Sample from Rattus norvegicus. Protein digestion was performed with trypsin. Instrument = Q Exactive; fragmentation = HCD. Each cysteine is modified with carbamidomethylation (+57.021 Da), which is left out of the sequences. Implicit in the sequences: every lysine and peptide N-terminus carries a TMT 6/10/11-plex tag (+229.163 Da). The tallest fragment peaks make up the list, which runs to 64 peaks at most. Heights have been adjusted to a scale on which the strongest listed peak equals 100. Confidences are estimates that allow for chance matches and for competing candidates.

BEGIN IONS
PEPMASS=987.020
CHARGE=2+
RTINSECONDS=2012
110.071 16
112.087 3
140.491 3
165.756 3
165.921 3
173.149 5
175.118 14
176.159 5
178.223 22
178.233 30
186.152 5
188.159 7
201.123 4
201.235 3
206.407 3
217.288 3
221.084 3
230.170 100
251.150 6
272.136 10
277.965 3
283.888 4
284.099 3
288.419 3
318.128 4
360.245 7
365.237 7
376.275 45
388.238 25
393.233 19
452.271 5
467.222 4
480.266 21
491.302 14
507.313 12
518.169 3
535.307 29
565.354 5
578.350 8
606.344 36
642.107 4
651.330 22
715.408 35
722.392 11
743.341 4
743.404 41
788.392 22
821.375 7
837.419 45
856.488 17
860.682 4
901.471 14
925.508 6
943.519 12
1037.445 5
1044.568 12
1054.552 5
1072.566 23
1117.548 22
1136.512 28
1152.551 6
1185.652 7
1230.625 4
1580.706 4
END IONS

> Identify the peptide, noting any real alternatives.
GTFAHLSELHCDK
Certainty: very strong, 99%
Next best: none

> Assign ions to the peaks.
whole tag at 230.170, y1+ at 376.275, b5+ at 743.404, b4+ at 606.344, a5+ at 715.408, b3+ at 535.307, b2+ at 388.238, b8+ at 1072.566, y3+ at 651.330, y4+ at 788.392, y7+ at 1117.548, b6+ at 856.488, imm. H at 110.071, y5+ at 901.471, y2+ at 491.302, a3+ at 507.313, a8+ at 1044.568, b7+ at 943.519, a4+ at 578.350, b9+ at 1185.652, a2+ at 360.245, b7-H2O+ at 925.508, internal HL at 251.150, b8-H2O+ at 1054.552, internal HLSE at 467.222, y8+ at 1230.625, internal LS at 201.123
Probable second peptide in the scan: YSLEDVSETSEQSNR [z=2] - y1+ at 175.118, b2+ at 480.266, b4+ at 722.392, y7+ at 821.375, b5+ at 837.419, y9+ at 1037.445, y10+ at 1136.512, y14+ at 1580.706